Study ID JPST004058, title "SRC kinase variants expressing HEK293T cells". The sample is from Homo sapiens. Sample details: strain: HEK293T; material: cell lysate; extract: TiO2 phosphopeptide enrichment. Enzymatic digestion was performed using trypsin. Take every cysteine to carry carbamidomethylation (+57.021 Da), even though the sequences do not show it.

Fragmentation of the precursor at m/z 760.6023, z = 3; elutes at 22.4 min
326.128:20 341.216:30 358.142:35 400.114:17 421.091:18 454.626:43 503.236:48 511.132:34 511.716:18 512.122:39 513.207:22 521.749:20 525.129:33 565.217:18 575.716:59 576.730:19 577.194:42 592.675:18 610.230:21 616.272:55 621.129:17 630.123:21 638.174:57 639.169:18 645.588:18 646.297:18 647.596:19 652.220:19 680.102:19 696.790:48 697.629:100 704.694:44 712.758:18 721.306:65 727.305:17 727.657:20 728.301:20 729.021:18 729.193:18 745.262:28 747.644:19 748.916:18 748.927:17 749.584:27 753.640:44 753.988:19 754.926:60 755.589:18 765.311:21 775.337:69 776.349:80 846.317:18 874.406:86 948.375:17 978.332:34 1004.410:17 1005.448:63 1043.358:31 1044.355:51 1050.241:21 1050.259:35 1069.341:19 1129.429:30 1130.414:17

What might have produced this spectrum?
GHMCY[+79.9663]CCPEMVEY[+79.9663]QKK
How sure: confident, 99%
Other contenders: none in contention

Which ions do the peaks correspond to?
y(4) = 646.297 | y(5) +E = 775.337 | y(6) +V = 874.406 | y(7) +M = 1005.448 | y(9)(2+) +PE = 616.272 | y(14)(2+) = 1043.358 | b(3) +GHM = 326.128 | b(5) +CY[+79.9663] = 729.193 | b(7)(2+) +CC = 525.129 | b(9)(2+) +PE = 638.174 | precursor-17(3+) = 754.926 | internal PEM = 358.142

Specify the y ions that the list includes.
y4, y5, y6, y7, y9 and y14.

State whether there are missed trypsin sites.
It contains 1, located after K15.